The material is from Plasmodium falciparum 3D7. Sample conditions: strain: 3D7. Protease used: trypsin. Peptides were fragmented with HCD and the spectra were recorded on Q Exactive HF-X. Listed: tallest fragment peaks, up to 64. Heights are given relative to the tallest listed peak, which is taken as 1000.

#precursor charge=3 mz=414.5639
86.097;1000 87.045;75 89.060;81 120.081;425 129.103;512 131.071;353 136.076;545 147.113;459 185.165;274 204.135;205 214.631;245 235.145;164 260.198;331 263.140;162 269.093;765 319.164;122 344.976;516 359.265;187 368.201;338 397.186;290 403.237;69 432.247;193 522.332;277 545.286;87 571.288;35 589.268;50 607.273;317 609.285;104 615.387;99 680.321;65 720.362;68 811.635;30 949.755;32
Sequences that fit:
1. KFESDIYVLK (very strong)
Modified residues: none
Molecular formula: C59H92N12O17
Theoretical neutral mass: 1240.6703 Da
Bonds covered: 5 of 9
Protein match: Elongation factor Tu (PF3D7_1330600, Q8IE20)
Position in protein: 416-425
Taxon: Plasmodium falciparum
Observed mass: 1240.670 Da
Annotated peaks: 86.097 imm. L/I, 136.076 imm. Y, 129.103 y1-H2O, 147.113 y1, 120.081 imm. F, 260.198 y2, 607.273 b5, 522.332 y4, 359.265 y3, 235.145 int YV-CO, 263.140 int YV, 720.362 b6, 589.268 b5-H2O